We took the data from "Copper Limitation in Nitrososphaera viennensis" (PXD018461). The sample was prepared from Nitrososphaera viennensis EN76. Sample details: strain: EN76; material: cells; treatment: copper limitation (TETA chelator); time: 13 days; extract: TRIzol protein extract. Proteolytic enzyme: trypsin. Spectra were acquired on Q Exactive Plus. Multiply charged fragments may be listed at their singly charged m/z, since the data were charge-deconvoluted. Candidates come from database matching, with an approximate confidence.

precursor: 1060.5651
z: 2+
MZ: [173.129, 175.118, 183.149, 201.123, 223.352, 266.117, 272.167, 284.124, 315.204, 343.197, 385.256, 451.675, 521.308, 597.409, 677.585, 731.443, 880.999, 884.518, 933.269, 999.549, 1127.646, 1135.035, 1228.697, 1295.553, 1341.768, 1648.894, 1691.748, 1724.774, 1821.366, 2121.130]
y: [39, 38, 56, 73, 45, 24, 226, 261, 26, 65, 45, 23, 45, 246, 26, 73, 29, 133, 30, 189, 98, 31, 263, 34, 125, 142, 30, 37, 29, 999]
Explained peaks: y1 at 175.12 | y2 at 272.17 | y3 at 385.26 | y5 at 597.41 | y8 at 884.52 | y9 at 999.55 | y10 at 1127.65 | y11 at 1228.70 | y12 at 1341.77 | y15 at 1648.89 | b2 at 201.12 | b4 at 343.20 | a2 at 173.13 | a4 at 315.20
Putative peptide: SLAAESGYLTKDTADIVLPR
P(correct): 0.99
Mods: none
Calculated mass: 2119.1161 Da
Intensity explained: 49%
Bond coverage: 12 of 19
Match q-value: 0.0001
Precursor neutral mass: 2119.116 Da
Order taken from the database: S1-L2, S6-Y8, T13-D15, I16-V17